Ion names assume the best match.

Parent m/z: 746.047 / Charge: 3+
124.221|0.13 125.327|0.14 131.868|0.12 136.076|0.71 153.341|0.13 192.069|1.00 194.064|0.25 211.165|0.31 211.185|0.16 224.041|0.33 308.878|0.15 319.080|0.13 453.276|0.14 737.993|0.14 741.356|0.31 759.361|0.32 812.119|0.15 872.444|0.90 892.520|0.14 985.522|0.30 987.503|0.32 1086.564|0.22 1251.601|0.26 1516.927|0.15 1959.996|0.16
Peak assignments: y9 at 987.503, y11 +TY at 1251.601, b7 at 759.361, b8 +I at 872.444, b9 +I at 985.522, b10 +T at 1086.564, b7-H2O at 741.356, Y immonium at 136.076
Top hit: REGTDLSIITYGAM(ox)VHESLK
P(correct): 90%
PTMs: oxidation on M14; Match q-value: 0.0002; From protein: Pyruvate dehydrogenase E1 component subunit beta (pdhB, P21882); Protein positions: 200-219; Residues whose order the peaks leave open: R1-S7, G12-K20

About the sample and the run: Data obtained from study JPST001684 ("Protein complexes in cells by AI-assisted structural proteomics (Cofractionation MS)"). organism=Bacillus subtilis subsp. subtilis str. 168. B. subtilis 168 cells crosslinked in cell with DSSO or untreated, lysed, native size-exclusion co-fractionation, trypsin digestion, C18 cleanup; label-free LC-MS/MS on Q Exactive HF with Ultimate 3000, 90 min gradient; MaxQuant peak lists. Enzymatic digestion was performed using trypsin.